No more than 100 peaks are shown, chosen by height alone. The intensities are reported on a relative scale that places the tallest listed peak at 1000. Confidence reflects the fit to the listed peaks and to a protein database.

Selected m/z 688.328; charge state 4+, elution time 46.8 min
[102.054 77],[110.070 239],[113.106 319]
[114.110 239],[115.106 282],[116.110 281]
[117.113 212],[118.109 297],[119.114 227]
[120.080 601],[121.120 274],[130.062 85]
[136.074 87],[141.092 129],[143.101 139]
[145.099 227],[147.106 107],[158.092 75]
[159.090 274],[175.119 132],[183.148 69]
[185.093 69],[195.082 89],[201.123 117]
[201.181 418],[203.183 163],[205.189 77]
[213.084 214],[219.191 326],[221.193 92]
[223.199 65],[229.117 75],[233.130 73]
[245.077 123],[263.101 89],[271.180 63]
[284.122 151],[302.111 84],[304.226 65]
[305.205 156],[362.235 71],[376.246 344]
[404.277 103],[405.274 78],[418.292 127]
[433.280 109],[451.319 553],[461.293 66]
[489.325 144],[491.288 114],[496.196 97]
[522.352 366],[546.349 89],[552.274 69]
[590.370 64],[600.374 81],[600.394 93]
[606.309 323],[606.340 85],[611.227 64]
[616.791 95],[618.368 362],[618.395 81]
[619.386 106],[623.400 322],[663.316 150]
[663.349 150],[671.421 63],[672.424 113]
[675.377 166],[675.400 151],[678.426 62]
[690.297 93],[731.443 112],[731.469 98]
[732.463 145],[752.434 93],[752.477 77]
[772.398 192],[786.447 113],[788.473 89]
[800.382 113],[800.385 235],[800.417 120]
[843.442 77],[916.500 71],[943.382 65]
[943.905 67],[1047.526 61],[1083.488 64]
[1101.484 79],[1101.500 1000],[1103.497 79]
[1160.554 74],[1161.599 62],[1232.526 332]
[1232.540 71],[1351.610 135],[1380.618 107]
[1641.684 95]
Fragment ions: 451.319 (y(1) +K(itraq8)), 522.352 (y(2) +A), 623.400 (y(3) +T), 752.434 (y(4) +E), 491.288 (b(1) +(itraq8)-W), 606.309 (b(2) +D), 663.349 (b(3) +G), 800.385 (b(4) +H), 1101.500 (b(6) +WD), 1232.540 (b(7) +M), 690.297 (b(8)²⁺ +F), 1641.684 (b(10) +FD), 943.382 (b(12)²⁺ +ED), 1083.488 (b(6)-H2O), 772.398 (a(4)), 102.054 (imm E), 110.070 (imm H), 159.090 (imm W), 113.106 (reporter ion), 114.110 (reporter ion), 115.106 (reporter ion), 116.110 (reporter ion), 117.113 (reporter ion), 118.109 (reporter ion), 119.114 (reporter ion), 121.120 (reporter ion)
Best hit: (itraq8)-WDGHWDMFFDEDLETAK(itraq8)
Conf.: 99%
Chemical formula: C112[13C]14H176N28[15N]2O37S
Bonds covered: 13 of 16
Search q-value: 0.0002
Measured neutral mass: 2749.283 Da
Stretches of unproven order: W5-D6, F9-D10, E11-D12

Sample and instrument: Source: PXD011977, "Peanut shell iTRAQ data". The sample is from Arachis hypogaea. Sample conditions: run type: fraction series; material: shell; extract: high-pH reversed-phase peptide fraction; itraq channels: mixed treatment conditions. Peptides were produced with trypsin as the protease. MS used: TripleTOF 5600.